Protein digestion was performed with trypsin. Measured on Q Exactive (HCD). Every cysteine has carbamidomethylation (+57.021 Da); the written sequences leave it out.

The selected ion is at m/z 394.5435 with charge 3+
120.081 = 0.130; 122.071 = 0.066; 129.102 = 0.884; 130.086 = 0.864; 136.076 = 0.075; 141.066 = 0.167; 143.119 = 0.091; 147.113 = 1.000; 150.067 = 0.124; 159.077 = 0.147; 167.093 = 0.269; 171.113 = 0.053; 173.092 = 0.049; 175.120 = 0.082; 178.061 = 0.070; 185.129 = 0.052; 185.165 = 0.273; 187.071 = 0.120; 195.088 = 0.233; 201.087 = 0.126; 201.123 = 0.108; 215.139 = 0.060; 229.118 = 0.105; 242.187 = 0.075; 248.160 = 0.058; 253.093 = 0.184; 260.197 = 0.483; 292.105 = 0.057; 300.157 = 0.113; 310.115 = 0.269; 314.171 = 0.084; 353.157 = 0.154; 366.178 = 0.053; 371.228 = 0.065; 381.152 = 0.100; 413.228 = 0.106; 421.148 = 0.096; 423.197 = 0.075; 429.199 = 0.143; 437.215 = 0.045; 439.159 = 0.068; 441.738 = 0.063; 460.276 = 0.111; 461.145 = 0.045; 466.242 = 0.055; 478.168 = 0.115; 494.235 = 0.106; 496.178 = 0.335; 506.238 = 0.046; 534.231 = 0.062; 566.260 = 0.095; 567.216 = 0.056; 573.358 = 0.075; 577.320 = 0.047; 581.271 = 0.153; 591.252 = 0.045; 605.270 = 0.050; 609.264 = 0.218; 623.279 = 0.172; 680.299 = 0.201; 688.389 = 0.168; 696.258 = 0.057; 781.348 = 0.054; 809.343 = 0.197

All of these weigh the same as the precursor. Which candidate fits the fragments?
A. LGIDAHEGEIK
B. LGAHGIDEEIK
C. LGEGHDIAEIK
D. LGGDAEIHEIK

C
Matches (b and y ions) = 3 for A, 3 for B, 11 for C and 3 for D.

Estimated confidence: high
Explained peaks: y1-H2O (129.102), y1-NH3 (130.086), a2 (143.119), y1 (147.113), b2 (171.113), y2-H2O (242.187), y2 (260.197), b3 (300.157), internal GHD (310.115), internal IAE (314.171), internal HDI (366.178), y3-H2O (371.228), internal GEGH (381.152), y7^2 (413.228), internal GHDI (423.197), internal DIAE (429.199), internal HDIA (437.215), internal EGHD (439.159), y8^2 (441.738), y4 (460.276), a5 (466.242), b5 (494.235), y5 (573.358), a6 (581.271), b6-H2O (591.252), b6 (609.264), y6 (688.389)